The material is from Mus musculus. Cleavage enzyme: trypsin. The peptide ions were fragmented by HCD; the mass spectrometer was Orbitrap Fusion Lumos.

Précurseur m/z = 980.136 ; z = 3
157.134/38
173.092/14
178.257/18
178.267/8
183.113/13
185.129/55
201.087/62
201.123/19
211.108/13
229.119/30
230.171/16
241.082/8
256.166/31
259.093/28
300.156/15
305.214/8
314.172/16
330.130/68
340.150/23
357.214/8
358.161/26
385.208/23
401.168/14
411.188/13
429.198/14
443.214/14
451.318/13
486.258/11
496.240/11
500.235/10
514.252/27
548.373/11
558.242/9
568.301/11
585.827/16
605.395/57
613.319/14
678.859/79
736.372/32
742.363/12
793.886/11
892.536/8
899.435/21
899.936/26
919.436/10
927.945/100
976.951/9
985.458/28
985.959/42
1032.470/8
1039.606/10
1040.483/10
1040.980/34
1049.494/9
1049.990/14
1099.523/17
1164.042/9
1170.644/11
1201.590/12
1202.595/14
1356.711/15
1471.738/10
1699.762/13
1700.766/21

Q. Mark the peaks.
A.
157.134 a2
173.092 internal AE-CO
185.129 b2
201.087 internal AE
201.123 internal EV-CO
211.108 internal EV-H2O
229.119 internal EV
241.082 internal EE-H2O
256.166 b3
259.093 internal EE
305.214 tag ion
314.172 internal LAE
330.130 internal AEE
340.150 internal EEV-H2O
357.214 a4
358.161 internal EEV
385.208 b4
429.198 internal AEEV
443.214 internal LAEE
451.318 y1
486.258 a5
496.240 b5-H2O
514.252 b5
585.827 y7++
605.395 y3
613.319 b6
678.859 y9++
736.372 y10++
742.363 b7
793.886 y11++
892.536 y5
899.435 y13++
899.936 y13++ M+1
919.436 y14-NH3++
927.945 y14++
976.951 y15-NH3++
985.458 y15++
985.959 y15++ M+1
1039.606 y6
1040.483 y16-H2O++
1040.980 y16-NH3++
1049.494 y16++
1049.990 y16++ M+1
1170.644 y7
1356.711 y9
1471.738 y10

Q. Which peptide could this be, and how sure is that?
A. ALAEEVEVQDGPNDDGEMFMRPGK[TMTpro] [99%]

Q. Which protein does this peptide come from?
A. Cytochrome c1, heme protein, mitochondrial (Cyc1, Q9D0M3), residues 147 to 170.

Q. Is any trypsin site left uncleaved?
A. Missed sites: 0.

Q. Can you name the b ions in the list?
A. b2, b3, b4, b5, b6 and b7.